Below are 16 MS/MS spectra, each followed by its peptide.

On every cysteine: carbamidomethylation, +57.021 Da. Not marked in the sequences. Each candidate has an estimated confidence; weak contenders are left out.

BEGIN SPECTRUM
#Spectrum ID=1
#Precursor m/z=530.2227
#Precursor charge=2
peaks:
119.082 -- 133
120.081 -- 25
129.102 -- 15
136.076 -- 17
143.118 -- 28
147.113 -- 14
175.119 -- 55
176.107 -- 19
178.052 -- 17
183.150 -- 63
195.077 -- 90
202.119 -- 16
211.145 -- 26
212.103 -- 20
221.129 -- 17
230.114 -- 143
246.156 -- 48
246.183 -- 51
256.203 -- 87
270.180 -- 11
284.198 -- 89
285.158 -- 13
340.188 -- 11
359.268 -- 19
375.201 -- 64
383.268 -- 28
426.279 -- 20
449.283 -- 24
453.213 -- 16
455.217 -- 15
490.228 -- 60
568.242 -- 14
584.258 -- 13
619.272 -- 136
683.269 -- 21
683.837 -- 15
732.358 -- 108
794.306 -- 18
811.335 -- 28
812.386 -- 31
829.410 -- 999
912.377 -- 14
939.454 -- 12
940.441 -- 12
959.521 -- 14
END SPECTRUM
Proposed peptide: FTQDDYDR [90%]
Modifications: none
Species: Mus musculus
Observed mass: 1058.431 Da
Assigned peaks: 175.119 = y(1); 453.213 = y(3); 568.242 = y(4); 683.269 = y(5); 811.335 = y(6); 912.377 = y(7); 794.306 = y(6)-NH3; 221.129 = a(2); 120.081 = imm F; 136.076 = imm Y

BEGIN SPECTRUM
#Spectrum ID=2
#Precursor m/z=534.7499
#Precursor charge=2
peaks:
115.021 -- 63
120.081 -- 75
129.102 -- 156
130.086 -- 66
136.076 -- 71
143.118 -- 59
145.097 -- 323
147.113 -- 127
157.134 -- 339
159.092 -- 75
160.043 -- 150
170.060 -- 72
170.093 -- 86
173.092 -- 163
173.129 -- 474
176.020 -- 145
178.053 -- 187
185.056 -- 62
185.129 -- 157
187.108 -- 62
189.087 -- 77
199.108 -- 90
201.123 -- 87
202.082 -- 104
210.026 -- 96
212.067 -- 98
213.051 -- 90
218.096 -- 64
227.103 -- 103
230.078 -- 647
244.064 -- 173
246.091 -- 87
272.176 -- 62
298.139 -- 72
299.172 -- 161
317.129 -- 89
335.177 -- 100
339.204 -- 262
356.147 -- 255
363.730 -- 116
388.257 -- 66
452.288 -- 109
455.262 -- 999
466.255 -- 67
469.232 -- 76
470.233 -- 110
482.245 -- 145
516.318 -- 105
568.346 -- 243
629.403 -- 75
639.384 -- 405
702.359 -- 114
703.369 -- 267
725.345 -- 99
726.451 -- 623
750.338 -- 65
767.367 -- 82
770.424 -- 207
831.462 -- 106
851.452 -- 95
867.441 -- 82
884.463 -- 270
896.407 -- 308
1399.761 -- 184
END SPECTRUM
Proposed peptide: TAGNGWFGMK [90%]
Modifications: none
Species: Mus musculus
Observed mass: 1067.485 Da
Assigned peaks: 147.113 = y(1); 335.177 = y(3); 482.245 = y(4); 725.345 = y(6); 896.407 = y(8); 173.092 = b(2); 129.102 = y(1)-H2O; 130.086 = y(1)-NH3; 145.097 = a(2); 120.081 = imm F; 159.092 = imm W

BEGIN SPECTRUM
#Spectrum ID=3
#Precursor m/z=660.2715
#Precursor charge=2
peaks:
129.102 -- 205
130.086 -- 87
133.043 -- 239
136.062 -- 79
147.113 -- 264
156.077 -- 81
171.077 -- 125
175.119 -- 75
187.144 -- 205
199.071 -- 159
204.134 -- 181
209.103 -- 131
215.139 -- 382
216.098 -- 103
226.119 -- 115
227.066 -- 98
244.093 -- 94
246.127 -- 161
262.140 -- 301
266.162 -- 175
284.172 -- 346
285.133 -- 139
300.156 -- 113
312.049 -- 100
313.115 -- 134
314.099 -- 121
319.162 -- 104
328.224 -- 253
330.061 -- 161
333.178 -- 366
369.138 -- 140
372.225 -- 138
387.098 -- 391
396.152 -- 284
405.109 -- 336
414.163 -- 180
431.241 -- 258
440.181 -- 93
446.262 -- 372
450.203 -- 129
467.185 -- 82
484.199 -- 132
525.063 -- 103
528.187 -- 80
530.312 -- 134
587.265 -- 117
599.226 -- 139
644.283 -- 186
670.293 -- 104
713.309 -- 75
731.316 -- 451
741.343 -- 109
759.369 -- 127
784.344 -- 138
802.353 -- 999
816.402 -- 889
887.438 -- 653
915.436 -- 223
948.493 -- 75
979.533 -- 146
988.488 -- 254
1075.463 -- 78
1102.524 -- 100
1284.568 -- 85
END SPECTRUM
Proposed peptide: EDCIASGHMDGK [99%]
Modifications: only the fixed ones
Species: Mus musculus
Observed mass: 1318.528 Da
Assigned peaks: 147.113 = y(1); 204.134 = y(2); 319.162 = y(3); 450.203 = y(4); 587.265 = y(5); 644.283 = y(6); 731.316 = y(7); 802.353 = y(8); 915.436 = y(9); 1075.463 = y(10); 405.109 = b(3); 129.102 = y(1)-H2O; 130.086 = y(1)-NH3; 713.309 = y(7)-H2O; 784.344 = y(8)-H2O; 227.066 = b(2)-H2O; 387.098 = b(3)-H2O; 216.098 = int(ASG); 133.043 = imm C(cam)

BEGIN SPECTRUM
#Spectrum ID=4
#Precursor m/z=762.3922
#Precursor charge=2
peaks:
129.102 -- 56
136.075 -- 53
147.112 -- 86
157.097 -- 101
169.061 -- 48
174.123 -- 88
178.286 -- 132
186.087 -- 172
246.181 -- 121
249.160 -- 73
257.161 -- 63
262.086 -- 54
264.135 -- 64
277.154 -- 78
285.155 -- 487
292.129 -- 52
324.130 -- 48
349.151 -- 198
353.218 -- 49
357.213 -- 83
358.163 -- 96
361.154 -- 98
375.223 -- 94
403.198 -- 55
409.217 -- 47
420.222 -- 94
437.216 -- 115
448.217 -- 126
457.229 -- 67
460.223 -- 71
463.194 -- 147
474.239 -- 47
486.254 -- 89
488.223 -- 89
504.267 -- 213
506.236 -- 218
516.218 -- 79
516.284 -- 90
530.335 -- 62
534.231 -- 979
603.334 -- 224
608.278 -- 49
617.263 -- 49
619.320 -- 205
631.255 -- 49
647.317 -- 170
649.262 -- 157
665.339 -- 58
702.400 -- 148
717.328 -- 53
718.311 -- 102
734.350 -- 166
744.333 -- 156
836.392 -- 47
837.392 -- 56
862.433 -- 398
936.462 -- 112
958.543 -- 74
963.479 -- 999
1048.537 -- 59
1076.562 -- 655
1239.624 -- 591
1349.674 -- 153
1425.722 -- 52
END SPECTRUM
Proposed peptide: VGQYLTCVVEEVK [99%]
Modifications: only the fixed ones
Species: Mus musculus
Observed mass: 1522.770 Da
Assigned peaks: 147.112 = y(1); 246.181 = y(2); 375.223 = y(3); 504.267 = y(4); 603.334 = y(5); 702.400 = y(6); 862.433 = y(7); 963.479 = y(8); 1076.562 = y(9); 1239.624 = y(10); 157.097 = b(2); 285.155 = b(3); 448.217 = b(4); 357.213 = y(3)-H2O; 486.254 = y(4)-H2O; 1349.674 = y(11)-H2O; 129.102 = a(2); 257.161 = a(3); 420.222 = a(4); 186.087 = int(GQ); 249.160 = int(YL-CO); 262.086 = int(TC); 264.135 = int(QY-CO); 277.154 = int(YL); 292.129 = int(QY); 349.151 = int(GQY); 358.163 = int(VEE); 361.154 = int(TCV); 457.229 = int(VVEE); 460.223 = int(TCVV); 474.239 = int(LTCV); 136.075 = imm Y

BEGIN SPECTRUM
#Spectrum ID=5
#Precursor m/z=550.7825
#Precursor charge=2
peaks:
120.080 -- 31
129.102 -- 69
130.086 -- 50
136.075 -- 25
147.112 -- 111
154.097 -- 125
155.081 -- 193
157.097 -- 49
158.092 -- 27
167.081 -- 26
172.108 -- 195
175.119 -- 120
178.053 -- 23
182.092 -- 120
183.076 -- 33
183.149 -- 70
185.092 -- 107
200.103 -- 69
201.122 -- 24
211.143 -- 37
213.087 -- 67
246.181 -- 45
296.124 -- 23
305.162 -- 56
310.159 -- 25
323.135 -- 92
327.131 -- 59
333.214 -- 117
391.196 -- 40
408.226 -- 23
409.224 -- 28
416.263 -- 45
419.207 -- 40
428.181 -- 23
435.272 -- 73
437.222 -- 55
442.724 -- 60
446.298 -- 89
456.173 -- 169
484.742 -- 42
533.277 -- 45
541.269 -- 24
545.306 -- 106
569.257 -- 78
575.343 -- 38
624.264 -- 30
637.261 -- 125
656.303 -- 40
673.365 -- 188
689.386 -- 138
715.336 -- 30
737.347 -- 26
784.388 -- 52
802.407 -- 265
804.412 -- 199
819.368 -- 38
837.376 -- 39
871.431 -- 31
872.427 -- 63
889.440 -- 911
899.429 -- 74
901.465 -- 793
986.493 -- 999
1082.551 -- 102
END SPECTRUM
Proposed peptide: QAPDNEISVK [99%]
Modifications: none
Species: Mus musculus
Observed mass: 1099.550 Da
Assigned peaks: 147.112 = y(1); 246.181 = y(2); 333.214 = y(3); 446.298 = y(4); 575.343 = y(5); 689.386 = y(6); 804.412 = y(7); 901.465 = y(8); 200.103 = b(2); 129.102 = y(1)-H2O; 130.086 = y(1)-NH3; 442.724 = y(8)-NH3²⁺; 182.092 = b(2)-H2O; 183.076 = b(2)-NH3; 637.261 = b(6)-H2O; 837.376 = b(8)-H2O; 172.108 = a(2); 327.131 = int(PDN); 456.173 = int(PDNE); 569.257 = int(PDNEI)

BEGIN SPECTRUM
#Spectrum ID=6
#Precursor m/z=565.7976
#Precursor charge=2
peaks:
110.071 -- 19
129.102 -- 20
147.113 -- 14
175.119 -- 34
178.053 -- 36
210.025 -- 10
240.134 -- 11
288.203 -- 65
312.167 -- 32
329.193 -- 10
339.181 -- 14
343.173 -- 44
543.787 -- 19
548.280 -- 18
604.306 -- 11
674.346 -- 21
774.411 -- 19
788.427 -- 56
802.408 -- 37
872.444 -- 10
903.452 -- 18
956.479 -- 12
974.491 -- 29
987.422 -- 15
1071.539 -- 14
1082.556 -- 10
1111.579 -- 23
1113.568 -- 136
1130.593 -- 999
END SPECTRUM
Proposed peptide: RADALTSSPGR [99%]
Modifications: none
Species: Mus musculus
Observed mass: 1129.581 Da
Assigned peaks: 175.119 = y(1); 329.193 = y(3); 604.306 = y(6); 788.427 = y(8); 903.452 = y(9); 974.491 = y(10); 343.173 = b(3); 802.408 = b(8); 956.479 = b(10); 312.167 = y(3)-NH3; 774.411 = a(8); 1130.593 = prec

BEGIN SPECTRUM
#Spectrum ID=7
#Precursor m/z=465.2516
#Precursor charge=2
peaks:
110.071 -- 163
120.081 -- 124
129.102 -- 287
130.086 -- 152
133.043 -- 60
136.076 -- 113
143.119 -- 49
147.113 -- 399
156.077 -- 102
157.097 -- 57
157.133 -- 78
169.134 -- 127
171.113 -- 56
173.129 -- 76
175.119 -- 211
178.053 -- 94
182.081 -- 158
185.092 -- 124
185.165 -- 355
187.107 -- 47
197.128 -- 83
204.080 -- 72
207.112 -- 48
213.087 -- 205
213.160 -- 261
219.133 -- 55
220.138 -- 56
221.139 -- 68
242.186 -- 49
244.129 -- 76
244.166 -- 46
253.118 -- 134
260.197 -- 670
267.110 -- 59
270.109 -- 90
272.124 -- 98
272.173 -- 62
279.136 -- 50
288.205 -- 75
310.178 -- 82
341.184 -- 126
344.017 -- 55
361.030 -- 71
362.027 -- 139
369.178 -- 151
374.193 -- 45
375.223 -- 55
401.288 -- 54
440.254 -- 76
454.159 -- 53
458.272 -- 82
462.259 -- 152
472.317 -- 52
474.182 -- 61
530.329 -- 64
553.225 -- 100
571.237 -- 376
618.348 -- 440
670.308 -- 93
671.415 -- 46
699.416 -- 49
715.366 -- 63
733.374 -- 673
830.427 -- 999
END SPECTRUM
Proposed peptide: VPDGVSDIK [99%]
Modifications: none
Species: Mus musculus
Observed mass: 928.489 Da
Assigned peaks: 147.113 = y(1); 260.197 = y(2); 375.223 = y(3); 462.259 = y(4); 618.348 = y(6); 733.374 = y(7); 830.427 = y(8); 197.128 = b(2); 369.178 = b(4); 670.308 = b(7); 129.102 = y(1)-H2O; 130.086 = y(1)-NH3; 242.186 = y(2)-H2O; 715.366 = y(7)-H2O; 169.134 = a(2); 341.184 = a(4); 157.097 = int(GV); 185.092 = int(PD-CO); 187.107 = int(VS); 213.087 = int(PD); 244.129 = int(GVS); 270.109 = int(PDG); 272.124 = int(DGV); 571.237 = int(PDGVSD)

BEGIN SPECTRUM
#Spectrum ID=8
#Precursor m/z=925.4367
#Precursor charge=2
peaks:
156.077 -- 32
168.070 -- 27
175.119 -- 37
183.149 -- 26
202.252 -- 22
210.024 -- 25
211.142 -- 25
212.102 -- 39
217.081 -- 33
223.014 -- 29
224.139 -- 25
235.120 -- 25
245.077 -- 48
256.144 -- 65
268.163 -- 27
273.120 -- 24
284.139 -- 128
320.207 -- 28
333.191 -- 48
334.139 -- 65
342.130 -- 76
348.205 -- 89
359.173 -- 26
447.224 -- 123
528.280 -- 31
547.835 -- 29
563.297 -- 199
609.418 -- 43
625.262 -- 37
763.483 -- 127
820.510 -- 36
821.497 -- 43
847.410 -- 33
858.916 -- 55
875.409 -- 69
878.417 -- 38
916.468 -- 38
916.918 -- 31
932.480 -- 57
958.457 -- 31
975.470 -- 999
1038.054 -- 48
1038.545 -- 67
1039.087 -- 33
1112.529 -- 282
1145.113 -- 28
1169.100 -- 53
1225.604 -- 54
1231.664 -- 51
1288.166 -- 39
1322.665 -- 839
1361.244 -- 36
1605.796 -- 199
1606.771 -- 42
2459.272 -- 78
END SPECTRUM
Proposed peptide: DEPWPLHPWEPGSFR [99%]
Modifications: none
Species: Mus musculus
Observed mass: 1848.859 Da
Assigned peaks: 175.119 = y(1); 563.297 = y(5); 878.417 = y(7); 975.470 = y(8); 1112.529 = y(9); 1225.604 = y(10); 1322.665 = y(11); 1605.796 = y(13); 245.077 = b(2); 342.130 = b(3); 625.262 = b(5); 875.409 = b(7); 858.916 = y(14)-H2O²⁺; 217.081 = a(2); 847.410 = a(7); 916.918 = prec-NH3²⁺; 235.120 = int(HP); 256.144 = int(PW-CO); 284.139 = int(PW); 348.205 = int(PLH)

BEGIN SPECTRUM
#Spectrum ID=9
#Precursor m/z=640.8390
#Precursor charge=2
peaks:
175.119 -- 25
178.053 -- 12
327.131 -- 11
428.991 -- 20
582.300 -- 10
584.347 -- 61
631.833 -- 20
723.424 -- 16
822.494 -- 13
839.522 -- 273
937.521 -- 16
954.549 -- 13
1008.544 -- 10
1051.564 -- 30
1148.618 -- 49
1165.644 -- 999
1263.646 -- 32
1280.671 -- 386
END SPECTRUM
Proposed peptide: DPNDVRPIQAR [99%]
Modifications: none
Species: Mus musculus
Observed mass: 1279.663 Da
Assigned peaks: 175.119 = y(1); 584.347 = y(5); 839.522 = y(7); 954.549 = y(8); 1165.644 = y(10); 327.131 = b(3); 723.424 = y(6)-NH3; 822.494 = y(7)-NH3; 937.521 = y(8)-NH3; 1051.564 = y(9)-NH3; 1148.618 = y(10)-NH3; 631.833 = prec-H2O²⁺; 1280.671 = prec; 582.300 = int(PNDVR)

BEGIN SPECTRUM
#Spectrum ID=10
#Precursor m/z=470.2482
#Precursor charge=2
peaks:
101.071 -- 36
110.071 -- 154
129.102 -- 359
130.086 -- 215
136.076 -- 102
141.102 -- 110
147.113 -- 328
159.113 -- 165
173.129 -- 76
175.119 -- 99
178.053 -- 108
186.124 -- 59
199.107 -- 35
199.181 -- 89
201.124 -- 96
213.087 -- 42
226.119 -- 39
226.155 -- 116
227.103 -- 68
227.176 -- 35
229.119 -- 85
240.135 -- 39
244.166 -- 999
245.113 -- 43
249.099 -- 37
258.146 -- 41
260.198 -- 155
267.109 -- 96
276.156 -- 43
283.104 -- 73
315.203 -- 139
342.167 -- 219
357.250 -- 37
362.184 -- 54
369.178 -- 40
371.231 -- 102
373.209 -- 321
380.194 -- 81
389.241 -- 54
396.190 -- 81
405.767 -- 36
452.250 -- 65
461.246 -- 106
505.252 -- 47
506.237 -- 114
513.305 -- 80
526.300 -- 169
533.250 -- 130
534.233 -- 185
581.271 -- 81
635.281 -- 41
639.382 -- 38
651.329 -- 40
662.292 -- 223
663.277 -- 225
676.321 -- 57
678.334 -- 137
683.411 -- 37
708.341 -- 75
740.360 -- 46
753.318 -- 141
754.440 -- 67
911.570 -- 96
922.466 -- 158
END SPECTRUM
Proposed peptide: QGDIHELK [99%]
Modifications: none
Observed mass: 938.482 Da
Assigned peaks: 147.113 = y(1); 260.198 = y(2); 389.241 = y(3); 526.300 = y(4); 639.382 = y(5); 129.102 = y(1)-H2O; 130.086 = y(1)-NH3; 371.231 = y(3)-H2O; 283.104 = b(3)-H2O; 396.190 = b(4)-H2O; 533.250 = b(5)-H2O; 534.233 = b(5)-NH3; 662.292 = b(6)-H2O; 663.277 = b(6)-NH3; 101.071 = a(1); 461.246 = prec-H2O²⁺; 362.184 = int(IHE-H2O); 380.194 = int(IHE); 110.071 = imm H

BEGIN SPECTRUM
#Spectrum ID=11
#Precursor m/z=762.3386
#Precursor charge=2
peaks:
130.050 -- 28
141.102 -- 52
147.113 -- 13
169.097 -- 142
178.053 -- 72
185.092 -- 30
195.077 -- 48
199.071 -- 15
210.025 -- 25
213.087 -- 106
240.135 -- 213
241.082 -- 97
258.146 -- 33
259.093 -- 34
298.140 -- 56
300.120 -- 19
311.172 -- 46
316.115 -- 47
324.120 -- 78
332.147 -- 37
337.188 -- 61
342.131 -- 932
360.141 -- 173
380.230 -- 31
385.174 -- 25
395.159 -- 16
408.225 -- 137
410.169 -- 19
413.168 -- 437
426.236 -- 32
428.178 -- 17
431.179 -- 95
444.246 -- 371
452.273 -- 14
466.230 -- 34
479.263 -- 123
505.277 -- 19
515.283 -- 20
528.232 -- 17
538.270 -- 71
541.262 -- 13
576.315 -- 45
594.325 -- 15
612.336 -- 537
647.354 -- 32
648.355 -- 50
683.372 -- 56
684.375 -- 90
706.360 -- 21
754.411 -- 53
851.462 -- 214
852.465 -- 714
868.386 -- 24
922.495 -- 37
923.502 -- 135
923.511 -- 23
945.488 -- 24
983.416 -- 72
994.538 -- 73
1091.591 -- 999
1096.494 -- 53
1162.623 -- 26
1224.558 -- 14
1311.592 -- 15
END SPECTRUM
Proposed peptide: DPSQIDSNEPYMK [90%]
Modifications: none
Species: Mus musculus
Observed mass: 1522.663 Da
Assigned peaks: 147.113 = y(1); 538.270 = y(4); 868.386 = y(7); 983.416 = y(8); 1096.494 = y(9); 1224.558 = y(10); 1311.592 = y(11); 213.087 = b(2); 300.120 = b(3); 428.178 = b(4); 541.262 = b(5); 195.077 = b(2)-H2O; 410.169 = b(4)-H2O; 185.092 = a(2)

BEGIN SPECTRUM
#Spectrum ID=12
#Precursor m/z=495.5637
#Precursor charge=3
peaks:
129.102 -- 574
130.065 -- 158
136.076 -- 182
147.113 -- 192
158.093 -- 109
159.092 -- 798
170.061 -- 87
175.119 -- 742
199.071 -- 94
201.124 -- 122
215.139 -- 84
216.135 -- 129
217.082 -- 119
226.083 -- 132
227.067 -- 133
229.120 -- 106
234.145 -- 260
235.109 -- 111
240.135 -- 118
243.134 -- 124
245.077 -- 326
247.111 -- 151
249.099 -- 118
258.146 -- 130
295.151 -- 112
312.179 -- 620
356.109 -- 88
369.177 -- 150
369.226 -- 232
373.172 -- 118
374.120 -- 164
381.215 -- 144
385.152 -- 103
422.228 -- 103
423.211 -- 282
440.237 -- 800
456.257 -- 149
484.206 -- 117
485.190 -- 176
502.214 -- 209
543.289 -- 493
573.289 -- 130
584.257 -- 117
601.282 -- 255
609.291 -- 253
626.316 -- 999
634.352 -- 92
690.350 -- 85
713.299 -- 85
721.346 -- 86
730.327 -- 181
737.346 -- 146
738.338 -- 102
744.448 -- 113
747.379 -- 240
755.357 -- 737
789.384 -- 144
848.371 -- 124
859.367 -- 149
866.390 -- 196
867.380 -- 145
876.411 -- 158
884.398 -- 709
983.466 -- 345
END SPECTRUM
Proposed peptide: KEDEVEEWQHR [99%]
Modifications: none
Species: Mus musculus
Observed mass: 1483.669 Da
Assigned peaks: 175.119 = y(1); 312.179 = y(2); 440.237 = y(3); 626.316 = y(4); 755.357 = y(5); 884.398 = y(6); 983.466 = y(7); 258.146 = b(2); 373.172 = b(3); 502.214 = b(4); 601.282 = b(5); 730.327 = b(6); 859.367 = b(7); 158.093 = y(1)-NH3; 295.151 = y(2)-NH3; 422.228 = y(3)-H2O; 423.211 = y(3)-NH3; 609.291 = y(4)-NH3; 737.346 = y(5)-H2O; 738.338 = y(5)-NH3; 369.177 = y(5)-H2O²⁺; 866.390 = y(6)-H2O; 867.380 = y(6)-NH3; 240.135 = b(2)-H2O; 484.206 = b(4)-H2O; 485.190 = b(4)-NH3; 584.257 = b(5)-NH3; 713.299 = b(6)-NH3; 573.289 = a(5); 201.124 = int(EV-CO); 217.082 = int(ED-CO); 227.067 = int(ED-H2O); 229.120 = int(EV); 245.077 = int(ED); 356.109 = int(EDE-H2O); 374.120 = int(EDE); 159.092 = imm W

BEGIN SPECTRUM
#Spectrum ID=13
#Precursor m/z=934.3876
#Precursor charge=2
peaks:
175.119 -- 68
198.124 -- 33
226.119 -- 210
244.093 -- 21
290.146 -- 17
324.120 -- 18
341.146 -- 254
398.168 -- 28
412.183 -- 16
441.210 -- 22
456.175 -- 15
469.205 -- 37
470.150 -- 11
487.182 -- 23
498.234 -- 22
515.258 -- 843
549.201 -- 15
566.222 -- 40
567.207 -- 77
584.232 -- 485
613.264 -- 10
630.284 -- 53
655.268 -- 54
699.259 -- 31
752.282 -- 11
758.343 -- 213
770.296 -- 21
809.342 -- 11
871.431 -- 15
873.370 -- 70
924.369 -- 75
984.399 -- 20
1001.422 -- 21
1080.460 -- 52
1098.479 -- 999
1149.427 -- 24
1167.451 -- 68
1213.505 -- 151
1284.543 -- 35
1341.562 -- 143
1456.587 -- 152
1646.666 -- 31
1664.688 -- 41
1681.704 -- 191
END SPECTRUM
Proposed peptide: ADPQDGADPQDGADPQDR [99%]
Modifications: none
Species: Mus musculus
Observed mass: 1866.761 Da
Assigned peaks: 175.119 = y(1); 290.146 = y(2); 515.258 = y(4); 630.284 = y(5); 758.343 = y(7); 873.370 = y(8); 1001.422 = y(9); 1098.479 = y(10); 1213.505 = y(11); 1284.543 = y(12); 1341.562 = y(13); 1456.587 = y(14); 1681.704 = y(16); 412.183 = b(4); 584.232 = b(6); 655.268 = b(7); 770.296 = b(8); 1167.451 = b(12); 498.234 = y(4)-NH3; 613.264 = y(5)-NH3; 984.399 = y(9)-NH3; 1080.460 = y(10)-H2O; 1664.688 = y(16)-NH3; 566.222 = b(6)-H2O; 567.207 = b(6)-NH3; 752.282 = b(8)-H2O; 198.124 = int(PQ-CO); 226.119 = int(PQ); 244.093 = int(QD); 341.146 = int(DPQ); 398.168 = int(PQDG); 456.175 = int(DPQD); 469.205 = int(PQDGA)

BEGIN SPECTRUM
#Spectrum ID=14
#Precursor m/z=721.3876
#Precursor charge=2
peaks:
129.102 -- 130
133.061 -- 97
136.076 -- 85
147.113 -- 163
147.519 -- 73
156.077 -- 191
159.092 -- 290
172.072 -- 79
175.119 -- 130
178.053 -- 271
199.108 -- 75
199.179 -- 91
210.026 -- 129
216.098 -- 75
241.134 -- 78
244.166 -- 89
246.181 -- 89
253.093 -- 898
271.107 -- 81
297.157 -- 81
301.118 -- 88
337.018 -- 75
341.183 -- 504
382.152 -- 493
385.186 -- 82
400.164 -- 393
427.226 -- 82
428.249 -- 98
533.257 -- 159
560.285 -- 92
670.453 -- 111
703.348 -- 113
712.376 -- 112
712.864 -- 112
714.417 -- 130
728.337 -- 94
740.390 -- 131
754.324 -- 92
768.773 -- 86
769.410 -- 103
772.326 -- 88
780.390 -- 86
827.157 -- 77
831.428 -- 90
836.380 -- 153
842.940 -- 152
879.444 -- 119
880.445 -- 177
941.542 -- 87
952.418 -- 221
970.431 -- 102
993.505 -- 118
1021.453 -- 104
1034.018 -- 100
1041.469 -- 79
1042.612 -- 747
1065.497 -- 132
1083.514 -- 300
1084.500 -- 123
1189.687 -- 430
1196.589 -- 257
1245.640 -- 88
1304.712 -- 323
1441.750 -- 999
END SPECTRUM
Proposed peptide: HDFPTSSPTLLVK [99%]
Modifications: none
Observed mass: 1440.761 Da
Assigned peaks: 147.113 = y(1); 246.181 = y(2); 670.453 = y(6); 1042.612 = y(10); 1189.687 = y(11); 1304.712 = y(12); 253.093 = b(2); 400.164 = b(3); 772.326 = b(7); 970.431 = b(9); 1083.514 = b(10); 1196.589 = b(11); 129.102 = y(1)-H2O; 382.152 = b(3)-H2O; 754.324 = b(7)-H2O; 952.418 = b(9)-H2O; 1065.497 = b(10)-H2O; 533.257 = b(10)-H2O²⁺; 712.376 = prec-H2O²⁺; 712.864 = prec-NH3²⁺; 199.108 = int(PT)

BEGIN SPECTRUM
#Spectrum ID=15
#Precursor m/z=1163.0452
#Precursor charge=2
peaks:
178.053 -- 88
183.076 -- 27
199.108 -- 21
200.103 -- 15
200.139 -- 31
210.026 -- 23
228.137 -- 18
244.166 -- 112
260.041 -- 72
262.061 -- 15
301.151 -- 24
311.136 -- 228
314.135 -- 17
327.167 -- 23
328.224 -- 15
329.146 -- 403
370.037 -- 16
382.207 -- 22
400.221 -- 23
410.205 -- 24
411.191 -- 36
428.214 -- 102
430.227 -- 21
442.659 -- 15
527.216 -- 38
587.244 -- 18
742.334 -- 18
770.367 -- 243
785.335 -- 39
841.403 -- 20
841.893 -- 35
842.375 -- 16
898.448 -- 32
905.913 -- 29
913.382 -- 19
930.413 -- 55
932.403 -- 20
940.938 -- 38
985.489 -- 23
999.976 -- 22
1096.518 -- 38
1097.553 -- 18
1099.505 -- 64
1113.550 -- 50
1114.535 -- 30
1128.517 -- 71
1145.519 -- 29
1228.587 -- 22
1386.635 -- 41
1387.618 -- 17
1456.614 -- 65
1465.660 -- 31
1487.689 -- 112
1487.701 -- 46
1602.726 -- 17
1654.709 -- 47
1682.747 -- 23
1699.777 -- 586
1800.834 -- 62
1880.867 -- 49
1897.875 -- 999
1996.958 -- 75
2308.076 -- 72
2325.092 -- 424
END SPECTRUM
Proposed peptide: EAQVPTPDTGTDQSKPENGEPK [99%]
Modifications: none
Species: Mus musculus
Observed mass: 2324.076 Da
Assigned peaks: 244.166 = y(2); 430.227 = y(4); 770.367 = y(7); 898.448 = y(8); 985.489 = y(9); 1113.550 = y(10); 1228.587 = y(11); 1386.635 = y(13); 1487.701 = y(14); 1602.726 = y(15); 1699.777 = y(16); 1800.834 = y(17); 1897.875 = y(18); 1996.958 = y(19); 329.146 = b(3); 428.214 = b(4); 1096.518 = y(10)-NH3; 1682.747 = y(16)-NH3; 841.893 = y(16)-NH3²⁺; 1880.867 = y(18)-NH3; 940.938 = y(18)-NH3²⁺; 183.076 = b(2)-H2O; 311.136 = b(3)-H2O; 410.205 = b(4)-H2O; 411.191 = b(4)-NH3; 301.151 = a(3); 400.221 = a(4); 2325.092 = prec; 199.108 = int(PT); 200.103 = int(AQ); 314.135 = int(TPD)

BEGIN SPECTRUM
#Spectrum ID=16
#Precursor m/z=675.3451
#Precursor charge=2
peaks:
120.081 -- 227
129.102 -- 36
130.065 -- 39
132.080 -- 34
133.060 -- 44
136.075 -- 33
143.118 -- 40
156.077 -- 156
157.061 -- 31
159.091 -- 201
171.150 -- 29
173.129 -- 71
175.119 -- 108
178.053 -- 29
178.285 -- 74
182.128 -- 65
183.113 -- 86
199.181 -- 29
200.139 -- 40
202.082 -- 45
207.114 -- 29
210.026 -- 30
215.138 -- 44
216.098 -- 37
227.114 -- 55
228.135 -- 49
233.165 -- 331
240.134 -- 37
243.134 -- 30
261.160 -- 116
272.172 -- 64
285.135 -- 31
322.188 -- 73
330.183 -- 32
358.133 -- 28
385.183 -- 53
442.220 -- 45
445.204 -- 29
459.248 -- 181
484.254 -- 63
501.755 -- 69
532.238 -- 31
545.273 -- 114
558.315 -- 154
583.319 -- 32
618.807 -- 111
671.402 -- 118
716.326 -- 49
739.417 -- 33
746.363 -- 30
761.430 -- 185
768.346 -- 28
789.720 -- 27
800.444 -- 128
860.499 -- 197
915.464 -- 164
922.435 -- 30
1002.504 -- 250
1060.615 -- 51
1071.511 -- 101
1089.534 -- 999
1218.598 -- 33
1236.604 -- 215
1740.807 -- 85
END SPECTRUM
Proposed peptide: IFSSDELVHFR [99%]
Modifications: none
Species: Mus musculus
Observed mass: 1348.676 Da
Assigned peaks: 175.119 = y(1); 322.188 = y(2); 459.248 = y(3); 558.315 = y(4); 671.402 = y(5); 800.444 = y(6); 915.464 = y(7); 1002.504 = y(8); 501.755 = y(8)²⁺; 1089.534 = y(9); 545.273 = y(9)²⁺; 1236.604 = y(10); 618.807 = y(10)²⁺; 261.160 = b(2); 442.220 = y(3)-NH3; 1218.598 = y(10)-H2O; 330.183 = b(3)-H2O; 532.238 = b(5)-H2O; 233.165 = a(2); 215.138 = int(EL-CO); 243.134 = int(EL); 285.135 = int(HF); 120.081 = imm F

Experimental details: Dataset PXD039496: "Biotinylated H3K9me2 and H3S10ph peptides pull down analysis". The origin of the sample is Mus musculus. Mouse spermatogonial stem cells were differentiated in vitro for 48 h by co-culture with testicular somatic cells, and lysates were used for pull-down with biotinylated histone H3 peptides. Unmodified H3, H3K9me2 and H3S10ph peptide baits (three replicates each) were compared to identify modification-specific binding proteins. Protease: trypsin. Acquisition was done on Orbitrap Fusion Lumos. Processing: isotope clusters collapsed and converted to charge 1; other peaks left as measured.